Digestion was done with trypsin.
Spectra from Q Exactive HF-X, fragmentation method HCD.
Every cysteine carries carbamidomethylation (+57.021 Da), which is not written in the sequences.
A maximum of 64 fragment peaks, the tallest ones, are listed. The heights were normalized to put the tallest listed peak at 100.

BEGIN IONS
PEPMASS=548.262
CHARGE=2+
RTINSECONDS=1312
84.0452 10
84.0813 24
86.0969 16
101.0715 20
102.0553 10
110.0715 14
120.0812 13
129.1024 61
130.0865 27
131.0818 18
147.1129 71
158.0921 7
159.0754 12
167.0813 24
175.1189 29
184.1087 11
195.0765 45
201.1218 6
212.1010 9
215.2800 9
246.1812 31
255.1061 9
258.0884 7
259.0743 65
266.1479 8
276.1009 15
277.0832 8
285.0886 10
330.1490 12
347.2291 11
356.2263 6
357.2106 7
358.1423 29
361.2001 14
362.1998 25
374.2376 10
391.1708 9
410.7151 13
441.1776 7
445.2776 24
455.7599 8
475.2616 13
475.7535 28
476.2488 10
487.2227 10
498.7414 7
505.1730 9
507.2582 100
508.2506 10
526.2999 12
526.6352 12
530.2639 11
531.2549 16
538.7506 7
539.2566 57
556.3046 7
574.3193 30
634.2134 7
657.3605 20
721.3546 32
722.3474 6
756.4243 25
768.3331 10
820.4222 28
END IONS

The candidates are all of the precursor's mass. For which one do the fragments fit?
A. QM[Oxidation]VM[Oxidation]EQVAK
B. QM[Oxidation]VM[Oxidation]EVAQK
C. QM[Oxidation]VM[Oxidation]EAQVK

C = QM[Oxidation]VM[Oxidation]EAQVK. b and y ions matched in the spectrum: 7 for A, 7 for B and 9 for C.

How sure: 0.99
Assignments: immonium E-H2O (84.0452), immonium K-NH3 (84.0813), a1 (101.0715), immonium E (102.0553), y1-H2O (129.1024), y1-NH3 (130.0865), y1 (147.1129), b2-CH4SO (212.1010), y2 (246.1812), b2-H2O (258.0884), b2-NH3 (259.0743), b2 (276.1009), y3-H2O (356.2263), y3-NH3 (357.2106), b3-NH3 (358.1423), y3 (374.2376), y7++ (410.7151), y4 (445.2776), b4-NH3 (505.1730), precursor-H2O++ (539.2566), y5-H2O (556.3046), y5 (574.3193), y6-CH4SO (657.3605), y6 (721.3546), y7-CH4SO (756.4243), y7 (820.4222)